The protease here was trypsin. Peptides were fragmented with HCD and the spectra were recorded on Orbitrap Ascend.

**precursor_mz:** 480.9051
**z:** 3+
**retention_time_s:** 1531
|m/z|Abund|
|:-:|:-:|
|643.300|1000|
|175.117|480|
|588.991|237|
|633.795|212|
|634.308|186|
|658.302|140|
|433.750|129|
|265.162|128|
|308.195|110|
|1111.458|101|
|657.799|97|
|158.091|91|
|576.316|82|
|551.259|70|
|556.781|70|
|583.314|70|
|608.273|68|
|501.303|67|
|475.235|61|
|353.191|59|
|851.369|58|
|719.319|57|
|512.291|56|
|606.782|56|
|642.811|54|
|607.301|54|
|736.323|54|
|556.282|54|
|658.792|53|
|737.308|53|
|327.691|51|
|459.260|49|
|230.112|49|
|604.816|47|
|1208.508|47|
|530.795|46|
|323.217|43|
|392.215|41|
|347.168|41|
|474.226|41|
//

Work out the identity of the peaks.
  158.091 y1-NH3
  175.117 y1
  347.168 y3
  353.191 b3²⁺
  475.235 p-NH3³⁺
  551.259 y5
  608.273 y6
  633.795 b9²⁺
  719.319 y7-NH3
  736.323 y7
  851.369 y8

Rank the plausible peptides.
[TMTpro]-ERDQGGFGDR, probability 99%

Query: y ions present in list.
y1, y3, y5, y6, y7 and y8.